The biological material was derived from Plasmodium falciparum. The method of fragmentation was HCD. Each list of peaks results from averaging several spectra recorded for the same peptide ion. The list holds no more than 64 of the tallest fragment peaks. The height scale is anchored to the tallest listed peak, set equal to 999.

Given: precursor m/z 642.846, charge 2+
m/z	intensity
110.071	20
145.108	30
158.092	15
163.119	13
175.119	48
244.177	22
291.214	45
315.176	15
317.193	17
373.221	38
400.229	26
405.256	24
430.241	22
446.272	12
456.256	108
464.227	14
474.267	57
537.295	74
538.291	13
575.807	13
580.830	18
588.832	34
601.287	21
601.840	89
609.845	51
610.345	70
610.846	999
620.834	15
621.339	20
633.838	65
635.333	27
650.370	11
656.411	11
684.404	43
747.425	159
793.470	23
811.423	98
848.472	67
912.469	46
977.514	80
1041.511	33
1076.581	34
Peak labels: 175.119 -> y1 +R, 317.193 -> y3 +AA, 464.227 -> y4 +M[+15.9949], 601.287 -> y5 +H, 811.423 -> y7 +PL, 912.469 -> y8 +T, 1041.511 -> y9 +E, 244.177 -> b1 +[+144.1021]-V, 373.221 -> b2 +E, 474.267 -> b3 +T, 684.404 -> b5 +PL, 158.092 -> y1-NH3, 400.229 -> y4-CH4SO, 537.295 -> y5-CH4SO, 650.370 -> y6-CH4SO, 747.425 -> y7-CH4SO, 848.472 -> y8-CH4SO, 977.514 -> y9-CH4SO, 456.256 -> b3-H2O, 446.272 -> a3, 656.411 -> a5, 610.846 -> parent-CH4SO 2+, 633.838 -> parent-H2O 2+, 110.071 -> imm H, 145.108 -> tag ion, 538.291 -> y5-CH4SO isotope
Sequence: [+144.1021]-VETPLHM[+15.9949]AAR (high, 99%)
Modified residues: an iTRAQ 4-plex tag on the N-terminus and oxidation on M7
Share of listed intensity explained: 81%